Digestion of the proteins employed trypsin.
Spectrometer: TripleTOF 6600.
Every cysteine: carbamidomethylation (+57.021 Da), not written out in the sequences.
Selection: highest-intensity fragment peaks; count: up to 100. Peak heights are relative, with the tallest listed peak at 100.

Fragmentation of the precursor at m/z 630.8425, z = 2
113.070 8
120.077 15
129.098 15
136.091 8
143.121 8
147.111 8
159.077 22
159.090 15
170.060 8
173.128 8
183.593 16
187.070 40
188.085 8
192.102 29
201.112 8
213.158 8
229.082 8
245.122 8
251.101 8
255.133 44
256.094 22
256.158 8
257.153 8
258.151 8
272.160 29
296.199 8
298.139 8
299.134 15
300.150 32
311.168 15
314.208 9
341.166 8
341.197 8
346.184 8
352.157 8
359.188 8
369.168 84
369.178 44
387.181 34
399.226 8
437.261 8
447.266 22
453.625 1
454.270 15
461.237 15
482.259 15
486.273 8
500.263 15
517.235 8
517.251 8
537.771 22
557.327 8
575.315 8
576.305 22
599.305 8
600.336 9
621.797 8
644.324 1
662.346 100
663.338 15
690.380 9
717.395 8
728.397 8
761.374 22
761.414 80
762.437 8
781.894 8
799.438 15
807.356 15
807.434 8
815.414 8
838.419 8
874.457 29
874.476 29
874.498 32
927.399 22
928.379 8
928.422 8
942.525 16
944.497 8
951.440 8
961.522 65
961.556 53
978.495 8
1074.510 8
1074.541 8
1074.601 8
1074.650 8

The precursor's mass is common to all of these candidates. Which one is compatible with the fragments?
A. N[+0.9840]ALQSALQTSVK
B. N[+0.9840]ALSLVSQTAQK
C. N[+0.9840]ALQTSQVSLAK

B fits best.

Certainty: 99%
Explained peaks: 129.098 -> y1-H2O, 147.111 -> y1, 159.077 -> a2, 187.070 -> b2, 258.151 -> y2-NH3, 272.160 -> a3, 296.199 -> int LSL-H2O, 300.150 -> b3, 314.208 -> int LSL, 359.188 -> a4, 369.178 -> b4-H2O, 387.181 -> b4, 447.266 -> y4, 482.259 -> b5-H2O, 500.263 -> b5, 575.315 -> y5, 644.324 -> y6-H2O, 662.346 -> y6, 663.338 -> y6+i, 761.414 -> y7, 874.498 -> y8, 944.497 -> y9-NH3, 961.522 -> y9, 1074.601 -> y10